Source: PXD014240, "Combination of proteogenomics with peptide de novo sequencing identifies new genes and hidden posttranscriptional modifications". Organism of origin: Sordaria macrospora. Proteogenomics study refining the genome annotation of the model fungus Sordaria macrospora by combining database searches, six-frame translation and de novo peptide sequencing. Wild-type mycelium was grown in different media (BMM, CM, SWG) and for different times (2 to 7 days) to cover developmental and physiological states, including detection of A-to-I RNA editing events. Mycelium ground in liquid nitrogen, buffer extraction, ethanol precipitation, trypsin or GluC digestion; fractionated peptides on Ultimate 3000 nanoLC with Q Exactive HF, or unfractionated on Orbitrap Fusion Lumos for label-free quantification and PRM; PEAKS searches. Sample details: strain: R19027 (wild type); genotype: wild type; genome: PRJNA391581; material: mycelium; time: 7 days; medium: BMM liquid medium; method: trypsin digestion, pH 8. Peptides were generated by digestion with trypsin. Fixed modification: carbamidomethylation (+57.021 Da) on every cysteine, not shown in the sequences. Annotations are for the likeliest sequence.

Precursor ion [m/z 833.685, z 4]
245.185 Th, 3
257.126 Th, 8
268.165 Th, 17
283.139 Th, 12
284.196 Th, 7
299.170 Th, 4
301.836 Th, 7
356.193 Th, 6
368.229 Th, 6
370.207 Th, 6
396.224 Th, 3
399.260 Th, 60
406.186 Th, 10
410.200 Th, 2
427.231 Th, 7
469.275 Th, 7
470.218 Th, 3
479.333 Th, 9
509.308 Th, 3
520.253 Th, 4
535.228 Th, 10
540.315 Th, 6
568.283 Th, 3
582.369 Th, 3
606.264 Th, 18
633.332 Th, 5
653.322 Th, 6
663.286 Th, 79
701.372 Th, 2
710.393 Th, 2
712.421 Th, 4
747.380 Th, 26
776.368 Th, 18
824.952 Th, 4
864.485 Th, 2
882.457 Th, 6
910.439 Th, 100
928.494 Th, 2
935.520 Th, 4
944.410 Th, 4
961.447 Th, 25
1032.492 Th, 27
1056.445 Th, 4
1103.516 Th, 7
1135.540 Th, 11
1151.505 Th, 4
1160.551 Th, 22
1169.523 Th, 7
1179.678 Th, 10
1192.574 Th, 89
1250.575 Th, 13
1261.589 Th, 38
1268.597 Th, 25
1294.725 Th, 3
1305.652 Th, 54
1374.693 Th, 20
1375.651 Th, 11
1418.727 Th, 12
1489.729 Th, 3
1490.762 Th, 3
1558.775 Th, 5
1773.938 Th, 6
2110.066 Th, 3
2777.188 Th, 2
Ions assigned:
AGQ internal 257.126
a3 268.165
PQG internal 283.139
GLL internal 284.196
QGL internal 299.170
AGQV internal 356.193
LAGQ internal 370.207
PQGL internal 396.224
AIIT internal 399.260
y3 406.186
PQGLL internal 509.308
b5 520.253
y4 535.228
b10^2 568.283
y5 606.264
b6 633.332
b12^2 653.322
y6 663.286
b13-NH3^2 701.372
b7 747.380
y7 776.368
b8 910.439
y9-NH3 944.410
y9 961.447
y10 1032.492
y11 1103.516
b10 1135.540
y12 1160.551
b11 1192.574
y13 1261.589
b12 1305.652
y14 1374.693
b13 1418.727
y16 1558.775
b17 1773.938
Peptide: [-17.0265]-QIASHLNYPQGLLAGQVAIITGAAQGIGAECAR
P(correct): 0.99
Mods: cyclisation to pyroglutamate on the N-terminus; Chemical formula: C145H235N43O45S; Protein match: 3-oxoacyl-[acyl-carrier-protein] reductase (SMACR_08576, A0A8S8ZXY4); Residues: 7-39; Taxon: Sordaria macrospora